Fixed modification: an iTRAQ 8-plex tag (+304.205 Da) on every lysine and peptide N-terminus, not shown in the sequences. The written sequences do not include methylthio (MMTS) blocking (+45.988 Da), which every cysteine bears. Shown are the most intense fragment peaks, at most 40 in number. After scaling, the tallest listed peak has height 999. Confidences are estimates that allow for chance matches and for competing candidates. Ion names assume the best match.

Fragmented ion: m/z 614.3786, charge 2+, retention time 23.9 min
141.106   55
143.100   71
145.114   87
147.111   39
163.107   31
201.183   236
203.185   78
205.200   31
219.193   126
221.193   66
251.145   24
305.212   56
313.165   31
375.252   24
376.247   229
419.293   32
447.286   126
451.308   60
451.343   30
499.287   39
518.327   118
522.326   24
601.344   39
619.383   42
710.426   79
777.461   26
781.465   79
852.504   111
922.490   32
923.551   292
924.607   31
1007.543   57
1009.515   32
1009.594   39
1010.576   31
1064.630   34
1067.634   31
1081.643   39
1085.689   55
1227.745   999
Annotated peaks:
ion	m/z
y1 +K	451.308
y4 +TSA	710.426
y5 +A	781.465
y6 +A	852.504
b1 +A	376.247
b2 +A	447.286
b3 +A	518.327
b4 +T	619.383
a2	419.293
prec	1227.745
intact tag	305.212
ID: AAATSAK
Confidence in the match: very likely
Alternatives: nothing close
Modifications: only the fixed ones | Precursor mass error: -1.4 ppm | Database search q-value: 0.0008 | Protein match: Nucleolin (NCL, P19338) | Position in protein: 56-62 | Precursor neutral mass: 1226.743 Da | Stretches of unproven order: S5-A6

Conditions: Species of origin: Homo sapiens. Recorded for this sample: strain: Calu-3; material: cells. Cleavage enzyme: trypsin. The instrument was TripleTOF 5600.